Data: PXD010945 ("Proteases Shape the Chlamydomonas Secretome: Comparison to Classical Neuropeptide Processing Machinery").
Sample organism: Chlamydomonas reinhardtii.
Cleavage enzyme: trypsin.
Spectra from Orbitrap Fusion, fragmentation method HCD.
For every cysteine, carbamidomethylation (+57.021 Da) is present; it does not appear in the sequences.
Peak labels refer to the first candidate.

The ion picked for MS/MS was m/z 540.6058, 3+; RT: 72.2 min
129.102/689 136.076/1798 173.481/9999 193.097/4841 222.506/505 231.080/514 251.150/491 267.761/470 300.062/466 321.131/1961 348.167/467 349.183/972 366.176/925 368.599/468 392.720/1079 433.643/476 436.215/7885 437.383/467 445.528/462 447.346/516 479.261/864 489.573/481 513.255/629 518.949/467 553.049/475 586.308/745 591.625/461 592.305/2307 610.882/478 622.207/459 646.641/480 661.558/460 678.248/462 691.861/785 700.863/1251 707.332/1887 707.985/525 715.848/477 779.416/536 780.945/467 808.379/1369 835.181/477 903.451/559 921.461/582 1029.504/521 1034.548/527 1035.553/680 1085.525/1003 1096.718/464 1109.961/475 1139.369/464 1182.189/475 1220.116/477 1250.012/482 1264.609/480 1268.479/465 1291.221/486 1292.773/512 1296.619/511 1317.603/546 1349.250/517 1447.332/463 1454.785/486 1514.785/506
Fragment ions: 349.183: y_3, 436.215: y_4, 592.305: y_6, 707.332: y_7, 808.379: y_8, 921.461: y_9, 1034.548: y_10, 586.308: y_11++, 1085.525: b_10, 903.451: y_9-H2O, 193.097: a_2, 348.167: int EVH-H2O, 366.176: int EVH, 479.261: int EVHL, 136.076: imm(Y), 1035.553: y_10 isotope
Hits:
1) GYEVHLLTDGVSSSR 99%
Calculated monoisotopic mass: 1618.7951 Da; Share of listed intensity explained: 43%; Protein match: Isochorismatase-like domain-containing protein (CHLRE_09g403034v5, A0A2K3DF63); Residues the ladder does not order: G1-V4, S13-R15